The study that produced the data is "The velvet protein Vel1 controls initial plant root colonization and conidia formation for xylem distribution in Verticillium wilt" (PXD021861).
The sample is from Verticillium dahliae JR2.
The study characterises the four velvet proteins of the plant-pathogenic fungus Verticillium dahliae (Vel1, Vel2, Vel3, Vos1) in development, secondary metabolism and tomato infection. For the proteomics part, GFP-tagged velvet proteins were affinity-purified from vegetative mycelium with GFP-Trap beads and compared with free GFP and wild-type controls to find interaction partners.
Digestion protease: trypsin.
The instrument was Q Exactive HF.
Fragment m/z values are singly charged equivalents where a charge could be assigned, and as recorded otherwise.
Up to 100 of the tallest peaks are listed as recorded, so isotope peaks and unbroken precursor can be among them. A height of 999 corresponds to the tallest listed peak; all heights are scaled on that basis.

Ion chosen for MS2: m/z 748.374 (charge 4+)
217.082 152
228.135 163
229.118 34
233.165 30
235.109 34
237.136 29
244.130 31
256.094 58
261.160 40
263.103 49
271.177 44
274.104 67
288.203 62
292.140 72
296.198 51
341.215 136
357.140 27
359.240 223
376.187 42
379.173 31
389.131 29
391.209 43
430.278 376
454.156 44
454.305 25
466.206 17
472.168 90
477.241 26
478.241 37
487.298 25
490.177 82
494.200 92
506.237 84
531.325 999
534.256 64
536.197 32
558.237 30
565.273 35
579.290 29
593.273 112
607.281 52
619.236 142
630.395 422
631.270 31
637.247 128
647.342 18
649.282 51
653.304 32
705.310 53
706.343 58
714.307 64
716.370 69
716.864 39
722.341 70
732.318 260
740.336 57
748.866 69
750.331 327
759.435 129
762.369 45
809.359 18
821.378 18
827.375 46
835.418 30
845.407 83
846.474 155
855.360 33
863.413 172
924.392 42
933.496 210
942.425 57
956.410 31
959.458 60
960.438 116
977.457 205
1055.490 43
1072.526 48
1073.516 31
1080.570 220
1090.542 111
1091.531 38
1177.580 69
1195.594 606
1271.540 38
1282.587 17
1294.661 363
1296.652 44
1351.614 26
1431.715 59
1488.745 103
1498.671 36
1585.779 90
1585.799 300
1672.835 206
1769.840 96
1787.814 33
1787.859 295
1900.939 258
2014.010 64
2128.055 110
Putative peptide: TDGTDFLINLIDSPGHVDFSSEVTAALR, near certain
PTMs: none | Formula: C131H204N34O46 | Theoretical neutral mass: 2989.4669 Da | Explained intensity: 81% | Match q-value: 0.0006 | Protein's organism: Verticillium dahliae | Observed mass: 2989.467 Da | Order taken from the database: T1-D2, T4-D5, L27-R28
Ion assignments:
217.082  b2
228.135  internal-IN
229.118  internal-ID
233.165  internal-FL-CO
235.109  internal-FS
237.136  internal-HV
244.130  internal-TAA
256.094  b3-H2O
261.160  internal-FL
263.103  internal-DF
271.177  y2-NH3
274.104  b3
288.203  y2
292.140  internal-PGH
357.140  b4-H2O
359.240  y3
376.187  internal-DFL
379.173  internal-SPGH
389.131  internal-DGTD
391.209  internal-PGHV
430.278  y4
454.305  internal-LINL
472.168  b5-H2O
490.177  b5
506.237  internal-PGHVD
531.325  y5
619.236  b6-H2O
630.395  y6
637.247  b6
653.304  internal-PGHVDF
716.370  y13 2+
722.341  a7
732.318  b7-H2O
750.331  b7
759.435  y7
835.418  a8
845.407  b8-H2O
846.474  y8
863.413  b8
933.496  y9
960.438  b9-NH3
977.457  b9
1072.526  b10-H2O
1073.516  b10-NH3
1080.570  y10
1090.542  b10
1177.580  y11-H2O
1195.594  y11
1294.661  y12
1431.715  y13
1488.745  y14
1585.799  y15
1672.835  y16
1769.840  y17-H2O
1787.859  y17
1900.939  y18
2014.010  y19
2128.055  y20